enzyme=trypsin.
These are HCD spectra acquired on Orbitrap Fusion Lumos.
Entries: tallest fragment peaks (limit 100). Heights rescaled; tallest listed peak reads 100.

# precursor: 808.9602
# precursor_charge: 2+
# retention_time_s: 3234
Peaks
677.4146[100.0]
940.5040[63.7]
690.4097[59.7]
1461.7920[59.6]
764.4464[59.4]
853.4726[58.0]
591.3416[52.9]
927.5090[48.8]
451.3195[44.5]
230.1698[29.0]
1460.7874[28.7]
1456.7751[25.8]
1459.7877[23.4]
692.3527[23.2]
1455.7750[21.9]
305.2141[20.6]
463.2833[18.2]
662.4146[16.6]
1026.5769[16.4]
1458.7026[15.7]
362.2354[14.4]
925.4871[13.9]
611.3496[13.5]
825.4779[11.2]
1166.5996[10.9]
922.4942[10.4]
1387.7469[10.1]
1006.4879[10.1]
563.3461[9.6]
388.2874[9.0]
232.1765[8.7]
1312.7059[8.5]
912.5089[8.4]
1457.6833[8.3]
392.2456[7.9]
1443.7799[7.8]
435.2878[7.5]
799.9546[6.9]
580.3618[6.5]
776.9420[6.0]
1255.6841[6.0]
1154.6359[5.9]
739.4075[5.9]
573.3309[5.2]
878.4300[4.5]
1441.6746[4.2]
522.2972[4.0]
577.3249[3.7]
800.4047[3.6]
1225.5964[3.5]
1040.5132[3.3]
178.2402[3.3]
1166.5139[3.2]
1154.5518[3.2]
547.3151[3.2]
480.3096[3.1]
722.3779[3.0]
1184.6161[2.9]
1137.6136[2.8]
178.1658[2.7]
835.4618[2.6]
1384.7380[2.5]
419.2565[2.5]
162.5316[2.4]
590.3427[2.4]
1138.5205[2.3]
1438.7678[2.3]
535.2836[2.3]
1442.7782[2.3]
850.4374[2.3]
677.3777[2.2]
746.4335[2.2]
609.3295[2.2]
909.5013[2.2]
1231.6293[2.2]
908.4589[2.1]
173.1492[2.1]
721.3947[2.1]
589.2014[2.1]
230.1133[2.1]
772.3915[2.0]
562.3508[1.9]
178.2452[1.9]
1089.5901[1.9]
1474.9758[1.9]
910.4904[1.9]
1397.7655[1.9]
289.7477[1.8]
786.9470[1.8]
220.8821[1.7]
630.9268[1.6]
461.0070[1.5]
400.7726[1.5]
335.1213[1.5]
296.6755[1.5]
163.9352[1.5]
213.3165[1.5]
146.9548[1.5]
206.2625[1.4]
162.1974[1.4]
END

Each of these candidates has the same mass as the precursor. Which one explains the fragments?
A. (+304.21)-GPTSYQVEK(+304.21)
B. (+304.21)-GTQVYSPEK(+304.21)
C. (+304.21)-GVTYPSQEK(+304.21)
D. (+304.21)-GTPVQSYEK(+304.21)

Pick B, (+304.21)-GTQVYSPEK(+304.21).

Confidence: 0.99
Fragment assignments:
mz,ion
230.11,int TQ
305.21,intact tag
362.24,b1+
435.29,a2+
451.32,y1+
463.28,b2+
562.35,y2-H2O+
563.35,a3+
573.33,b3-H2O+
580.36,y2+
591.34,b3+
662.41,a4+
677.41,y3+
690.41,b4+
746.43,y4-H2O+
764.45,y4+
799.95,precursor-H2O++
825.48,a5+
835.46,b5-H2O+
853.47,b5+
909.50,y5-H2O+
910.49,y5-NH3+
912.51,a6+
922.49,b6-H2O+
927.51,y5+
940.50,b6+
1026.58,y6+
1137.61,y7-NH3+
1154.64,y7+
1166.60,b8+
1255.68,y8+